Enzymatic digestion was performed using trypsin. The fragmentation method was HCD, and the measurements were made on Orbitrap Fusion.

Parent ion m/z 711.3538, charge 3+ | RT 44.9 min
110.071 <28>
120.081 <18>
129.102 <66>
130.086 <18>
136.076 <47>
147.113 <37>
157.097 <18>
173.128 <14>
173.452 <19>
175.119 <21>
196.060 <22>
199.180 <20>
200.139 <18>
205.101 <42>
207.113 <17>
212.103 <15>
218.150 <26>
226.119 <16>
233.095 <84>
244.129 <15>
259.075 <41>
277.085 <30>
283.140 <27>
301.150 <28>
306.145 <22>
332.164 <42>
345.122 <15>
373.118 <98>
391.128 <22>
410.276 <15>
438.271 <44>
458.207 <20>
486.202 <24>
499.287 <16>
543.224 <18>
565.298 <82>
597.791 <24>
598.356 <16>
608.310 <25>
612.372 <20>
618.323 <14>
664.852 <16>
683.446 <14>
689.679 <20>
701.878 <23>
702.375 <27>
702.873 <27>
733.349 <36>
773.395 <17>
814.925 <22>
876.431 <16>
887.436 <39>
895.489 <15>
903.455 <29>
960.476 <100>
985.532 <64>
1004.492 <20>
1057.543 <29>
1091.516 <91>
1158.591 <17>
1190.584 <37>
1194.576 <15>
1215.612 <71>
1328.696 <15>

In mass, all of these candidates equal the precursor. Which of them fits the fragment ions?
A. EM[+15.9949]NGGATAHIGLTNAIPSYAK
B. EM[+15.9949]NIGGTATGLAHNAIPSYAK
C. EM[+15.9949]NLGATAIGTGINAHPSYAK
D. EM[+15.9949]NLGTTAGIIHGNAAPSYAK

Candidate C. Matched b and y ions by option: 6 for A, 7 for B, 15 for C and 8 for D.

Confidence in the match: almost certain
Ions assigned: 110.071 (H immonium); 129.102 (y1-H2O); 130.086 (y1-NH3); 136.076 (Y immonium); 147.113 (y1); 200.139 (y2-H2O); 218.150 (y2); 226.119 (internal-ATA-H2O); 244.129 (internal-ATA); 259.075 (b2-H2O); 277.085 (b2); 301.150 (internal-GATA); 373.118 (b3-H2O); 391.128 (b3); 486.202 (b4-H2O); 543.224 (b5-H2O); 565.298 (y5); 608.310 (y12²⁺); 664.852 (y13²⁺); 773.395 (y7); 814.925 (y17²⁺); 876.431 (b18²⁺); 887.436 (y8); 1057.543 (y10); 1158.591 (y11); 1215.612 (y12); 1328.696 (y13)